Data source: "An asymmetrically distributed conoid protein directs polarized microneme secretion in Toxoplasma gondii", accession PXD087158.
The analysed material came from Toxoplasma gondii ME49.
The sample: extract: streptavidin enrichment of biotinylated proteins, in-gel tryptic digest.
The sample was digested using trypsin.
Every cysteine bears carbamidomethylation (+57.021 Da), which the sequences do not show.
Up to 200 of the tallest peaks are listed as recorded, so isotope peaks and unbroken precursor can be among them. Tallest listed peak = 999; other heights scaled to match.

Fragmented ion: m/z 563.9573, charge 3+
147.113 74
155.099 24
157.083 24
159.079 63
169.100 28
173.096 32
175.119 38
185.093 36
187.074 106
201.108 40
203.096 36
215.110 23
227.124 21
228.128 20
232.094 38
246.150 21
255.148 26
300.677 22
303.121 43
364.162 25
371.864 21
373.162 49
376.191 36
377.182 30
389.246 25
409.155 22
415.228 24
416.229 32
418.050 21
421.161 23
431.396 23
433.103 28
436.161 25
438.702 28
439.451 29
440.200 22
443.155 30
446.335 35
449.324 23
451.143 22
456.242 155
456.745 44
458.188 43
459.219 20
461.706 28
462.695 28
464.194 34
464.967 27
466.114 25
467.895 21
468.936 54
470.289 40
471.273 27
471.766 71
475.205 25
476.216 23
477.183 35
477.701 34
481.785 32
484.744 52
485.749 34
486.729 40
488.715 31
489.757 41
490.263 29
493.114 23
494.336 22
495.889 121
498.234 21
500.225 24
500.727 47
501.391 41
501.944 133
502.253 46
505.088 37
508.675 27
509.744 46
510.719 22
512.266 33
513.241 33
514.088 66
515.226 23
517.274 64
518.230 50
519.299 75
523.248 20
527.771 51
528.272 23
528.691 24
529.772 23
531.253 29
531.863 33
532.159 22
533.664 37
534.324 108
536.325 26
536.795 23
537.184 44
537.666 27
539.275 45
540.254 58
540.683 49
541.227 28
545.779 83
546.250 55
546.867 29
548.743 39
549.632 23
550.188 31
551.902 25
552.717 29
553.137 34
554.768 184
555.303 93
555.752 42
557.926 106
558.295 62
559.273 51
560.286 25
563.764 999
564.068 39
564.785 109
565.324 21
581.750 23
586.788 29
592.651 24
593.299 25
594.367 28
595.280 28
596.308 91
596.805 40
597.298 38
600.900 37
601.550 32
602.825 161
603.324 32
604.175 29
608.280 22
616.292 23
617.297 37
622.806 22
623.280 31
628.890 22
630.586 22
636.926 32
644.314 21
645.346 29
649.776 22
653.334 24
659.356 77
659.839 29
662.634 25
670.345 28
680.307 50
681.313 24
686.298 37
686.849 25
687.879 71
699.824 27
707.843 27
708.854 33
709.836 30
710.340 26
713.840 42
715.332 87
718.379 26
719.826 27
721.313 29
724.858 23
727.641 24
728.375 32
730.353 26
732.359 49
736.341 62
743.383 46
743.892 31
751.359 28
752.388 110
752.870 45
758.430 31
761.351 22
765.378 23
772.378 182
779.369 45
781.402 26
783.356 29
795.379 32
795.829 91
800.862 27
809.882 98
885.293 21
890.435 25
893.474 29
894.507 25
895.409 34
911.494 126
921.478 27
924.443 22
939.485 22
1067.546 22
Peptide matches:
1. ADEGLHGVPVDRAPEK | 0.99
Mods: none
Elemental formula: C72H116N22O25
Calculated mass: 1688.8482 Da
Explained intensity: 11%
Cleavages seen: 8 of 15
Protein: Transcription elongation factor A TFIIS (TCEA1, A0A125YM38)
Protein's organism: Toxoplasma gondii
Measured neutral mass: 1688.850 Da
Residues whose order the peaks leave open: A1-D2, G4-L5, P9-D11, R12-E15
Matched peaks: 772.38 = b15^2+; 602.83 = y11^2+; 911.49 = y8; 187.07 = b2; 147.11 = y1; 687.88 = y13^2+; 159.08 = a2; 680.31 = b7; 779.37 = b8; 603.32 = y11^2+ isotope; 623.28 = b6; 595.28 = a6; 681.31 = b7 isotope; 300.68 = y5^2+; 761.35 = b8-H2O